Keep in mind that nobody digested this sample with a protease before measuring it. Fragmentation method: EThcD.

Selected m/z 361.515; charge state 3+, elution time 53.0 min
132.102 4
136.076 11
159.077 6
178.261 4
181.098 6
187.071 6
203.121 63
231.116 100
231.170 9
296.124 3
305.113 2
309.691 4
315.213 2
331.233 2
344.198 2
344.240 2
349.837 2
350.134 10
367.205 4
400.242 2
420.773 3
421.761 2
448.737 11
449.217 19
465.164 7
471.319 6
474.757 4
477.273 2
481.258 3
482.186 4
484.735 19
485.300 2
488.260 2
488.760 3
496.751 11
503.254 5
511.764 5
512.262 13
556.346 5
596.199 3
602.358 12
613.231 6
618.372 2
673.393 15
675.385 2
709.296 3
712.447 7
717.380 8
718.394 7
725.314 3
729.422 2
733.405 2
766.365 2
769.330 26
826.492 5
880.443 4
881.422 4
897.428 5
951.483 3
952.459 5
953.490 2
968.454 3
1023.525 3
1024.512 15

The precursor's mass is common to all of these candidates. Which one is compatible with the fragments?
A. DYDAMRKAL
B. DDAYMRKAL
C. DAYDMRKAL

C, sequence DAYDMRKAL. Matched ions (b, y, c and z): 19 for A, 17 for B and 24 for C.

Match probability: 99%
Ions assigned:
| m/z | ion |
|---|---|
| 769.330 | c6 |
| 449.217 | c7 2+ |
| 484.735 | c8 2+ |
| 602.358 | z5 |
| 448.737 | y7 2+ |
| 136.076 | immonium Y |
| 350.134 | b3 |
| 717.380 | z6 |
| 465.164 | b4 |
| 718.394 | z6+H |
| 471.319 | z4 |
| 613.231 | c5 |
| 187.071 | b2 |
| 159.077 | a2 |
| 897.428 | c7 |
| 132.102 | y1 |
| 367.205 | y6 2+ |
| 482.186 | c4 |
| 309.691 | y5 2+ |
| 880.443 | z7 |
| 968.454 | c8 |
| 596.199 | b5 |
| 951.483 | z8 |
| 331.233 | y3 |
| 618.372 | y5 |
| 315.213 | z3 |
| 733.405 | y6 |